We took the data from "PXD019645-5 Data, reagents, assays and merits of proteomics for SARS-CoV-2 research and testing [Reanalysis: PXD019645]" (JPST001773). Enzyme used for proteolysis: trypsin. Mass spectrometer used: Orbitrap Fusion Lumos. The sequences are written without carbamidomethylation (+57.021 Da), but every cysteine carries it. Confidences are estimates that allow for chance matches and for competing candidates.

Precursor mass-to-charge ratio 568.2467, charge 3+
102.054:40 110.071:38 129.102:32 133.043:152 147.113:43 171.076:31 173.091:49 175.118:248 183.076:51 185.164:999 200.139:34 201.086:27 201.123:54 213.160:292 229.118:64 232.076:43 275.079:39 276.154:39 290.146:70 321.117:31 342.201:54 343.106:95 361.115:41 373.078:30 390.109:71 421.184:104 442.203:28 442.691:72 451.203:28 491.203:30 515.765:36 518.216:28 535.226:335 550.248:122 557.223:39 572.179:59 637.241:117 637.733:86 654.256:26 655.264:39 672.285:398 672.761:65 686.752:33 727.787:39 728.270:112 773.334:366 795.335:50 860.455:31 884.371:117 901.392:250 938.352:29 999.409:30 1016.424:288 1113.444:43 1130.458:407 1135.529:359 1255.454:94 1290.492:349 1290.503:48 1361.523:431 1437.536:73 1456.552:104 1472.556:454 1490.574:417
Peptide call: LVEACNDQTHNMDR
Assignment confidence: 99%
Modified residues: only the fixed ones
Calculated mass: 1701.7199 Da
Explained intensity: 81%
Peaks accounted for: 102.054 -> imm E | 110.071 -> imm H | 133.043 -> imm C(cam) | 173.091 -> internal EA-CO | 175.118 -> y1 | 183.076 -> internal EA-H2O | 185.164 -> a2 | 201.086 -> internal EA | 201.123 -> internal VE-CO | 213.160 -> b2 | 229.118 -> internal VE | 232.076 -> internal AC | 275.079 -> internal CN | 290.146 -> y2 | 342.201 -> b3 | 343.106 -> internal EAC-H2O | 361.115 -> internal EAC | 390.109 -> internal CND | 421.184 -> y3 | 442.691 -> y7-NH3^2 | 451.203 -> y7^2 | 535.226 -> y4 | 557.223 -> y9-NH3^2 | 637.241 -> y10-NH3^2 | 655.264 -> y5-NH3 | 672.285 -> y5 | 672.761 -> y11-NH3^2 | 773.334 -> y6 | 795.335 -> y13^2 | 884.371 -> y7-NH3 | 901.392 -> y7 | 1016.424 -> y8 | 1113.444 -> y9-NH3 | 1130.458 -> y9 | 1290.492 -> y10 | 1361.523 -> y11 | 1472.556 -> y12-H2O | 1490.574 -> y12